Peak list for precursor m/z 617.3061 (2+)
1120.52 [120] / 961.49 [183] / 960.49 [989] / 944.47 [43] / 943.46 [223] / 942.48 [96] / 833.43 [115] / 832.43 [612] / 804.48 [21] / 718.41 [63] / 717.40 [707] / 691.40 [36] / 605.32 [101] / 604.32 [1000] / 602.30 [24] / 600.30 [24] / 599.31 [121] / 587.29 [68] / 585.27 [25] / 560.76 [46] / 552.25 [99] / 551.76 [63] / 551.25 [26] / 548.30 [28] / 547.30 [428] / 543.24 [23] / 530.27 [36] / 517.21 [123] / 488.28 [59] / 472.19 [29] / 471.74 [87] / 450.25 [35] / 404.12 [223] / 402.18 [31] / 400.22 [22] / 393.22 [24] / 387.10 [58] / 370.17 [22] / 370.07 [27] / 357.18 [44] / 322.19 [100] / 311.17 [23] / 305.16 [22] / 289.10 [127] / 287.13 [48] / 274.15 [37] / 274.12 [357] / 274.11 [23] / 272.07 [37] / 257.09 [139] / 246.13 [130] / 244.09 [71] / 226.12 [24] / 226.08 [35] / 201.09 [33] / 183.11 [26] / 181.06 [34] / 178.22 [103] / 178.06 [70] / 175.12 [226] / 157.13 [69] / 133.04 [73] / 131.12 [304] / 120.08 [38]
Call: LC(cam)Y(ph)LVKMVK (prob. 0.99)
Precursor mass error: -7.0 ppm
Bond coverage: 4 of 8
Measured neutral mass: 1232.598 Da
Order taken from the database: V5-K9
Ions assigned:
- 604.32: y5
- 717.40: y6
- 960.49: y7
- 1120.52: y8
- 560.76: y8++
- 274.12: b2
- 517.21: b3
- 488.28: y4-NH3
- 587.29: y5-NH3
- 942.48: y7-H2O
- 943.46: y7-NH3
- 257.09: b2-NH3
- 602.30: a4
- 246.13: y2 or a2
- 605.32: y5 isotope
- 718.41: y6 isotope
- 944.47: y7-NH3 isotope
- 961.49: y7 isotope

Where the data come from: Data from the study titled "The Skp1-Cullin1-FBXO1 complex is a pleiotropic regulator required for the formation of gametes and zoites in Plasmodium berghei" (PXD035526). The sample originates from Plasmodium berghei anka. The sample: strain: ANKA; extract: anti-HA co-immunoprecipitation. The fragment scans are low resolution (about ±0.5 m/z).